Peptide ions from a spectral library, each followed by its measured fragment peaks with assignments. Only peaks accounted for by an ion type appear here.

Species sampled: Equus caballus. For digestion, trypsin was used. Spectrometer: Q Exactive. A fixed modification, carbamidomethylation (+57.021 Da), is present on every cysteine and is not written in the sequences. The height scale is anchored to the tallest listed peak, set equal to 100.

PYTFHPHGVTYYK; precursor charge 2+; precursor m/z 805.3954
130.087 (34.1) "y1-NH3";
136.076 (100.0) "Y immonium";
147.113 (53.1) "y1";
233.129 (85.4) "a2";
257.140 (10.9) "FH-CO internal";
261.123 (58.9) "b2";
265.118 (21.7) "YT internal";
285.135 (15.1) "FH internal";
292.141 (12.2) "PHG internal";
292.165 (8.6) "y2-H2O";
310.176 (49.3) "y2";
344.160 (33.5) "b3-H2O";
362.171 (50.4) "b3";
386.182 (14.9) "TFH internal";
391.209 (16.5) "PHGV internal";
473.239 (11.6) "y3";
481.246 (7.4) "a4";
491.229 (10.9) "b4-H2O";
509.240 (8.5) "b4";
574.286 (21.4) "y4";
618.304 (35.3) "a5";
628.284 (8.4) "b5-H2O";
646.298 (29.8) "b5";
655.319 (17.7) "PHGVTY internal";
730.377 (31.0) "y6";
867.436 (18.9) "y7";
880.408 (7.6) "b7";
937.432 (7.4) "b8";
946.478 (9.9) "y8-H2O";
964.489 (58.4) "y8";
1036.498 (6.6) "b9";
1083.540 (5.6) "y9-H2O";
1119.538 (10.7) "b10-H2O";
1272.611 (4.8) "a11";
1282.600 (5.1) "b11-H2O";
1300.603 (5.0) "b11"
Match probability: 99%